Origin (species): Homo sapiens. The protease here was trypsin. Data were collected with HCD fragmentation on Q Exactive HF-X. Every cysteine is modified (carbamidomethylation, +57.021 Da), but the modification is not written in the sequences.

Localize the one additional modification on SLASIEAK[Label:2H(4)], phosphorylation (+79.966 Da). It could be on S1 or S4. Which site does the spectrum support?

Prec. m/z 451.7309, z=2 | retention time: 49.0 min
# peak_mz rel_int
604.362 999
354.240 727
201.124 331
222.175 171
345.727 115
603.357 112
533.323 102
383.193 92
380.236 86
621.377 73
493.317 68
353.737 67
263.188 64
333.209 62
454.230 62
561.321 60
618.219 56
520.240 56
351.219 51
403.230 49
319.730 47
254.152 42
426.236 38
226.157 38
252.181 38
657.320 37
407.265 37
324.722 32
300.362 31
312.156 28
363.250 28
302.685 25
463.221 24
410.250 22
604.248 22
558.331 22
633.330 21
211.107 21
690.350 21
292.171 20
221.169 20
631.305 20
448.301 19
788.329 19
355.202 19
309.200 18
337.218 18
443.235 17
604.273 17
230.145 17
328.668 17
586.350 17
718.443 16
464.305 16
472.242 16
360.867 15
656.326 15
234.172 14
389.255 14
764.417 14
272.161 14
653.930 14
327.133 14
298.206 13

Site: S4. Peptide: SLAS[Phospho]IEAK[Label:2H(4)]. S4 accounts for b2 at 201.124, b3 at 272.161 and y5 at 631.305, which S1 cannot do.

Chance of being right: 99%
Fragment ions:
ion	m/z
y6-H3PO4	604.36
b2	201.12
y2	222.18
y5-H3PO4	533.32
y3-H2O	333.21
y3	351.22
b3-H2O	254.15
y6-H3PO4²⁺	302.69
y5	631.31
y4	464.31
b3	272.16